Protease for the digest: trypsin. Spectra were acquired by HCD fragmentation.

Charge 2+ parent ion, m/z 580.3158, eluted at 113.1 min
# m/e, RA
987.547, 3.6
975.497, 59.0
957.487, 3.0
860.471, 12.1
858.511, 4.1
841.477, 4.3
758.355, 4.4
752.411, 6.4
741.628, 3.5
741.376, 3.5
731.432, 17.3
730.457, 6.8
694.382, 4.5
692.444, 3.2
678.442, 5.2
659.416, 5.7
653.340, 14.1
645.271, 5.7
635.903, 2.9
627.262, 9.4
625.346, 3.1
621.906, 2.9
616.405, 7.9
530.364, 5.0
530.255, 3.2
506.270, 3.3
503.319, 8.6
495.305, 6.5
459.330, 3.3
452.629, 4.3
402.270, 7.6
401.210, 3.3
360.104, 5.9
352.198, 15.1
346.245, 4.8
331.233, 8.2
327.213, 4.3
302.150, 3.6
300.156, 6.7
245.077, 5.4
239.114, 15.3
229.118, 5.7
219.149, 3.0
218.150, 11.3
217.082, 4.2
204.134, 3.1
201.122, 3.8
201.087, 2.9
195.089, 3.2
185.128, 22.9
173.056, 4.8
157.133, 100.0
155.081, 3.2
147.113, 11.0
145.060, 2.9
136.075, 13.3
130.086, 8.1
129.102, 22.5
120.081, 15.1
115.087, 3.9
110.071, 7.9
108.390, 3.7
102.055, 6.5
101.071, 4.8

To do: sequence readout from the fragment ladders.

For precursor m/z 580.3158 and charge 2+: neutral mass 1158.617 Da.

The y-ion series, read from the C-terminus, with a start of 19.018 (water plus a proton):
y1 147.113: +128.095 = K
y2 218.150: +71.037 = A
y3 331.233: +113.083 = L/I
y4 402.270: +71.037 = A
y5 503.319: +101.049 = T
y6 616.405: +113.086 = L/I
y7 731.432: +115.027 = D
y8 860.471: +129.039 = E
y9 975.497: +115.026 = D
What remains between the final y ion and the whole peptide (MH+)? 184.13 = maybe A + L/I; order not shown

We read the b series from the N-terminus, starting from a proton (1.007):
b2 185.128: +184.121 = maybe A + L/I; order not shown
b3 300.156: +115.028 = D
b ion 758.355: +458.199 = residues not identified by this step

Partial sequence: <gap 184.121>DEDLTALAK. L is written for L/I.

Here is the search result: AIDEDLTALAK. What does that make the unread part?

The gap of 184.121 is AI, calculated 184.121.
Its calculated mass is 1158.613 Da, and the precursor gives 1158.617.

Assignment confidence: very strong
Fragment matches:
- imm E, 102.055
- y1-H2O, 129.102
- y1-NH3, 130.086
- y1, 147.113
- a2, 157.133
- b2, 185.128
- y2-NH3, 201.122
- DE-CO internal, 217.082
- y2, 218.150
- ID internal, 229.118
- DE internal, 245.077
- b3, 300.156
- y3, 331.233
- DED internal, 360.104
- y4, 402.270
- y5, 503.319
- y6, 616.405
- y7, 731.432
- b7, 758.355
- y8, 860.471
- y9-H2O, 957.487
- y9, 975.497
Likely also present: THLPGFVEQAEALKAK/3 at m/z 580.32, with b2 239.114, y3 346.245, b3 352.198, y4 459.330, b5 506.270, y5 530.364, b6 653.340, b7 752.411, y9 987.547